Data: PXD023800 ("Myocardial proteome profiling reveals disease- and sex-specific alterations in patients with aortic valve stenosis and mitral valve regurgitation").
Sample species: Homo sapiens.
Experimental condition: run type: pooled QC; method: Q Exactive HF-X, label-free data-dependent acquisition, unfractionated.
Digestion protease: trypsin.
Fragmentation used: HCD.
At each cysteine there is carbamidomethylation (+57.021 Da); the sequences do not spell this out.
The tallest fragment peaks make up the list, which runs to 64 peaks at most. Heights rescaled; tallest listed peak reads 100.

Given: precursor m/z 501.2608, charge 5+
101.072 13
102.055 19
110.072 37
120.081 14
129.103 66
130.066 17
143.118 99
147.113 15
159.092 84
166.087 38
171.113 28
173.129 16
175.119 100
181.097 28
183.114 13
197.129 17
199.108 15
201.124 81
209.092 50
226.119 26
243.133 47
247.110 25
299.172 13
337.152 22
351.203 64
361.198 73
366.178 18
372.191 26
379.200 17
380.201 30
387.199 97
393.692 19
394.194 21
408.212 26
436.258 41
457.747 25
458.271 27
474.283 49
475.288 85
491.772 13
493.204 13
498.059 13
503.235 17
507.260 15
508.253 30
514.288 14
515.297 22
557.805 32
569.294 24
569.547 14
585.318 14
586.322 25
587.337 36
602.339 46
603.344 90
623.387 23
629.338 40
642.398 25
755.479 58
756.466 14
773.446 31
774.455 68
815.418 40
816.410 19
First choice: DLHHVDVDKTEVSLVWNKPDR
Posterior probability: 99%
Close rivals: none in contention
Mods: none | Theoretical neutral mass: 2501.2663 Da | Backbone bonds with an ion: 10 of 20 | Order not shown by the fragments: D1-H3, V5-V12, P19-D20
Ions assigned: 175.12 -> y(1) | 387.20 -> y(3) | 159.09 -> imm W | 201.12 -> a(2) | 629.34 -> y(5) | 815.42 -> y(6) | 110.07 -> imm H | 557.81 -> y(9)(2+) | 408.21 -> y(6)(2+) | 457.75 -> y(7)(2+) | 515.30 -> y(4) | 102.06 -> imm E | 366.18 -> b(3) | 503.24 -> b(4) | 514.29 -> y(8)(2+)